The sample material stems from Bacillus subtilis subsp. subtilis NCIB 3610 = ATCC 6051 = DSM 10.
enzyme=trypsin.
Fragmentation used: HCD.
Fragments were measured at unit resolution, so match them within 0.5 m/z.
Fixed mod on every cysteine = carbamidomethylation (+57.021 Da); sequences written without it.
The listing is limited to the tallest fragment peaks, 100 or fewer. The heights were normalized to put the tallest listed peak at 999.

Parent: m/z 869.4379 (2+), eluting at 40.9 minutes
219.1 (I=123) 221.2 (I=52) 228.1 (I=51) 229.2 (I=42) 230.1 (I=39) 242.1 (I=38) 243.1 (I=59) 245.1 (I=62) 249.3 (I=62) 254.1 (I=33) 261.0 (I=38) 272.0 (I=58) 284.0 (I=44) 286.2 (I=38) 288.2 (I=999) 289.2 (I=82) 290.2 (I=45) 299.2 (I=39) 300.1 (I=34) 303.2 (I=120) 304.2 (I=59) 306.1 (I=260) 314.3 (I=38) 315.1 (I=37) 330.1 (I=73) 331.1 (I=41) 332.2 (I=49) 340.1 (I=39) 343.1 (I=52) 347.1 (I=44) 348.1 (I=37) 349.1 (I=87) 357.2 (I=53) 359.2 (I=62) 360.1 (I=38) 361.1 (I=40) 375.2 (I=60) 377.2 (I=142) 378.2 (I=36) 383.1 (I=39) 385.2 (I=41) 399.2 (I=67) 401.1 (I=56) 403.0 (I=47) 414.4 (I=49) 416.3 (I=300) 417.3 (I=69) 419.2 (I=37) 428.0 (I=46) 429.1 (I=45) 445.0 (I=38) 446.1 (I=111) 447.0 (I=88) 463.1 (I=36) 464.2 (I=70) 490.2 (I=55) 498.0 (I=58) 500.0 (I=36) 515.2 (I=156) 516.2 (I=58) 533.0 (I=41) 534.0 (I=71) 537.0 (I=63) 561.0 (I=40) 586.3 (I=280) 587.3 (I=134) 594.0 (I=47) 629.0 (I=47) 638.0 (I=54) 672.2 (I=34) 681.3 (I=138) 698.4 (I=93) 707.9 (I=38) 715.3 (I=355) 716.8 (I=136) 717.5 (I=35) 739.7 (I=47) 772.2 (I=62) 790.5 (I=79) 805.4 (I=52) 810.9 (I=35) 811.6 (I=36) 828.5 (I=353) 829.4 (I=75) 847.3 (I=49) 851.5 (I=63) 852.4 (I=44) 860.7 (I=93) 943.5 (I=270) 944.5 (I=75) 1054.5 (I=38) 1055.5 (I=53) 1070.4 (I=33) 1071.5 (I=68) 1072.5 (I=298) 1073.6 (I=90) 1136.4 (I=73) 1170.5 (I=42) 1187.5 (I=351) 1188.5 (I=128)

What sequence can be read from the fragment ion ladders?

Precursor record: m/z 869.4379 | charge 2+ | neutral mass 1736.861 Da.

y series, read from the C-terminus, beginning at water plus a proton (19.018):
y2 303.2: +284.2 = possibly F + H, or H + M(+15.99), or K/Q + R
y3 416.3: +113.1 = L/I
y4 515.2: +98.9 = V
y5 586.3: +71.1 = A
y6 715.3: +129.0 = E
y7 828.5: +113.2 = L/I
y8 943.5: +115.0 = D
y9 1072.5: +129.0 = E
y10 1187.5: +115.0 = D
The whole peptide (MH+) lies 550.4 above the last y ion, matching a stretch that the mass alone does not identify

The b ions, taken from the N-terminus, build up from a proton (1.007):
b 306.1: +305.1 = a stretch that the mass alone does not identify
b 377.2: +71.1 = A
b 464.2: +87.0 = S

Across the two ladders, b 464.2 to the complement of y 1187.5: 87.2 = S

That gives <305.1>ASSDEDLEAVL<284.2>; these steps do not settle the rest. Leu and Ile weigh the same, so both are written L.

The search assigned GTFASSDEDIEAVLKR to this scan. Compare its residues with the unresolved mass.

305.1 Da is GTF, whose residues add up to 305.138.
284.2 Da is KR, whose residues add up to 284.196.
Peptide mass: 1736.858 Da (calculated).

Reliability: very strong
Annotated peaks: b3-H2O at 288.2 | y6 at 715.3 | y7 at 828.5 | y10 at 1187.5 | y3 at 416.3 | y9 at 1072.5 | y5 at 586.3 | y8 at 943.5 | b3 at 306.1 | y4 at 515.2 | b4 at 377.2 | y12 2+ at 681.3 | y13 2+ at 716.8 | y5 isotope at 587.3 | y10 isotope at 1188.5 | y2 at 303.2 | b5-H2O at 446.1 | prec-H2O 2+ at 860.7 | y6-NH3 at 698.4 | y9 isotope at 1073.6 | a4 at 349.1 | y7 isotope at 829.4 | y8 isotope at 944.5 | b5 at 464.2 | y3 isotope at 417.3 | y3-NH3 at 399.2 | y4 isotope at 516.2 | y9-NH3 at 1055.5 | y9-H2O at 1054.5 | b4 isotope at 378.2